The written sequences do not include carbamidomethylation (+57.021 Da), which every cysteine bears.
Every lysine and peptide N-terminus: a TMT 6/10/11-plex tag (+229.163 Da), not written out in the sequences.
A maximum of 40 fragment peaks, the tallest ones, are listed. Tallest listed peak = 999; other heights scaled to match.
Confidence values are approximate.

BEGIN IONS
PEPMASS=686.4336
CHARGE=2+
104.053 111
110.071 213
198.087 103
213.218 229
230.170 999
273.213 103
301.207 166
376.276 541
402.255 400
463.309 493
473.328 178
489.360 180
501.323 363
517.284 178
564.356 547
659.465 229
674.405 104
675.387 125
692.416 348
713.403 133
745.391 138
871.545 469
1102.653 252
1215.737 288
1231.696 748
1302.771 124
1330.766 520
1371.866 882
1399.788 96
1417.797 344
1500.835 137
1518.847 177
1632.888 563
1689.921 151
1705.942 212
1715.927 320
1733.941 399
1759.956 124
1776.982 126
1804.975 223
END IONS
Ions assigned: 230.170 = whole tag, 273.213 = a1, 301.207 = b1, 376.276 = y1, 402.255 = b2, 473.328 = a3, 489.360 = y2, 501.323 = b3, 659.465 = y4, 713.403 = b5, 871.545 = y6, 1371.866 = precursor
Sequence: ATVPDAVLK 99%
Modifications: only the fixed ones
Molecular formula: C57[13C]8H112N12[15N]2O17
Mass error: -0.9 ppm
Explained intensity: 39%
Bonds covered: 6 of 8
Protein: Potassium-transporting ATPase alpha chain 1 (ATP4A, P20648)
Location: 608-616
Taxon: Homo sapiens
Measured neutral mass: 1370.853 Da
Stretches of unproven order: P4-D5, A6-V7

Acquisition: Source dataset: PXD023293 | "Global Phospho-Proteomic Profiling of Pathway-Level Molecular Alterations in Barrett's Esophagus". Sample source (organism): Homo sapiens. Conditions of this sample: material: esophageal biopsy; multiplexed: Barrett's esophagus, paired adjacent normal and non-Barrett's control biopsies. The protein sample was treated with trypsin for digestion. Instrument | Q Exactive HF-X. Fragments with a clear isotope pattern were recalculated as singly charged ions.